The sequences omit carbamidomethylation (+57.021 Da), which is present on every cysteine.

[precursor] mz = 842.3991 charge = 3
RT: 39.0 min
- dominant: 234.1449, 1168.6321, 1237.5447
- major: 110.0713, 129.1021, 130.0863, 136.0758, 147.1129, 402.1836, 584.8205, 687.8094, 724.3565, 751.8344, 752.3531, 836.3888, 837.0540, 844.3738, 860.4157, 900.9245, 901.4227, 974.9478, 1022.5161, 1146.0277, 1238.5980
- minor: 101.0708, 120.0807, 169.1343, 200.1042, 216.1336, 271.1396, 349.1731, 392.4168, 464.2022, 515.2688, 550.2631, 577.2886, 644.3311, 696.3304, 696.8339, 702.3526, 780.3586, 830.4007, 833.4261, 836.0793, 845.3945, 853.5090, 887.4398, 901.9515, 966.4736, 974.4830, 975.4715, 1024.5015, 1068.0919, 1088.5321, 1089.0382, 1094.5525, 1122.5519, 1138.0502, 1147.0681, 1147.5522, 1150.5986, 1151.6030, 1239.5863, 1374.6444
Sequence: TREYFYYVDHQGQLFLDDSK picked at isotope +1 (good)
Monoisotopic mass: 2523.1707 Da
Intensity explained: 54%
Cleavages seen: 12 of 19
Taxon: Homo sapiens
Order taken from the database: T1-Y4, F5-D9
Assignments:
ion	m/z
y1	147.1129
y2	234.1449
y3	349.1731
y4	464.2022
y5	577.2886
y6	724.3565
y9	1022.5161
y11 2+	644.3311
b4	550.2631
b9	1237.5447
b10 2+	687.8094
b11 2+	751.8344
b12 2+	780.3586
b13 2+	844.3738
b14 2+	900.9245
b17 2+	1088.5321
b18 2+	1146.0277
y1-H2O	129.1021
y1-NH3	130.0863
y2-H2O	216.1336
precursor-NH3 3+	836.3888
Q immonium	101.0708
H immonium	110.0713
F immonium	120.0807
Y immonium	136.0758
b14 2+ isotope	901.4227
b17 2+ isotope	1089.0382

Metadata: Sample: Homo sapiens. Protease for the digest: trypsin. MS2 fragmentation method: HCD.